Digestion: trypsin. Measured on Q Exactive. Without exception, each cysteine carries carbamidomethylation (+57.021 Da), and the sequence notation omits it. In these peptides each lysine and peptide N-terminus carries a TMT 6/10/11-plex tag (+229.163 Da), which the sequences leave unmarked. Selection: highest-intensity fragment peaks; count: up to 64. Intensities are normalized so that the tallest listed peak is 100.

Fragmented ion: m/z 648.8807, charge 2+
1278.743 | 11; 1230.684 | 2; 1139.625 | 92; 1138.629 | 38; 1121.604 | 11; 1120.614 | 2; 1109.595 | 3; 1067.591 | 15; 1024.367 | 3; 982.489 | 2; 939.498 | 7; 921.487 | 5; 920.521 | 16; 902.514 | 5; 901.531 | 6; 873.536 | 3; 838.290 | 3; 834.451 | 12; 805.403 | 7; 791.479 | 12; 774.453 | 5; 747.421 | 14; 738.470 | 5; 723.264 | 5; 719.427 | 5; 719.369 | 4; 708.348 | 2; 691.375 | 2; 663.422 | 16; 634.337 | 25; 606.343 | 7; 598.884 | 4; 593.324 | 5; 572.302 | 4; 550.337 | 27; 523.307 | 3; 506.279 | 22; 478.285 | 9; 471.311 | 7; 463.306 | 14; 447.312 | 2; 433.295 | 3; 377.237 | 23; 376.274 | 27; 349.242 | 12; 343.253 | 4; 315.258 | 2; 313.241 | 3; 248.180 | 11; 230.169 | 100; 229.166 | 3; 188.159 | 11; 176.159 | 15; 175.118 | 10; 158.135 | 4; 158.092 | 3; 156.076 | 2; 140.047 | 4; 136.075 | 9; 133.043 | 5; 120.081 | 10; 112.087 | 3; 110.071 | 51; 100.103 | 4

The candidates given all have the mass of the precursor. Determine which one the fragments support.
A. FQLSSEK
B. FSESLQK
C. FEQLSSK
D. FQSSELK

C, i.e. FEQLSSK. A count of matched b and y ions gives 4 for A, 5 for B, 12 for C and 4 for D.

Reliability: confident
Peak assignments:
cleaved tag 230.169
y1 376.274
y3 550.337
b3 634.337
b1 377.237
b2 506.279
y6 920.521
y4 663.422
y2 463.306
b4 747.421
a1 349.242
y5 791.479
b5 834.451
immonium F 120.081
a2 478.285
a3 606.343
y6-H2O 902.514
a4 719.427
b6 921.487
y5-NH3 774.453